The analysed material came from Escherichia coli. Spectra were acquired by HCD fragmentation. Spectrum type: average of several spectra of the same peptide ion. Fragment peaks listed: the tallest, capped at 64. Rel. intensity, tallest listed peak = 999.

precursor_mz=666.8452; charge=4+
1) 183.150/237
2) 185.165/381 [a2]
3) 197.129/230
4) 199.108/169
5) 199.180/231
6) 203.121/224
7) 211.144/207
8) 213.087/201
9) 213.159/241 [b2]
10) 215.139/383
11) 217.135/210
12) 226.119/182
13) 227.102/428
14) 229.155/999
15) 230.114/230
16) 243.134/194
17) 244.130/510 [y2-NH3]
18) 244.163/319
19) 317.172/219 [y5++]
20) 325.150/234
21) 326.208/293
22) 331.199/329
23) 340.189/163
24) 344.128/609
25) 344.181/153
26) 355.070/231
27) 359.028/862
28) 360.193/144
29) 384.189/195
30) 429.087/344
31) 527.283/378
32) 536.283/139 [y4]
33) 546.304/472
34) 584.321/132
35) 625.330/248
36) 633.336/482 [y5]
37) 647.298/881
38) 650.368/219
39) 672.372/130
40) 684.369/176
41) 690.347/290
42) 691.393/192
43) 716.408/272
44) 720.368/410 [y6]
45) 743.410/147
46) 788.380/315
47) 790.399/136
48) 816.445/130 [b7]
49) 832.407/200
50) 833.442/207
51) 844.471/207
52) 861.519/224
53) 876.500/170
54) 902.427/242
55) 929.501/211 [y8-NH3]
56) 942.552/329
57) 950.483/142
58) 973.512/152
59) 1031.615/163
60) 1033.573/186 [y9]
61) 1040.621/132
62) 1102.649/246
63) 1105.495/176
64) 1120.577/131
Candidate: VLYTPEIAEN[Deamidated]QQMISLLSPFQNK - 90%
Modified residues: deamidation on N10
Monoisotopic mass: 2663.3517 Da
Bond coverage: 6 of 22
Protein match: Protein UshA (ushA, P07024)
Protein positions: 333-355
Stretches of unproven order: V1-L2, Y3-I7, A8-I14, S15-L17, F20-K23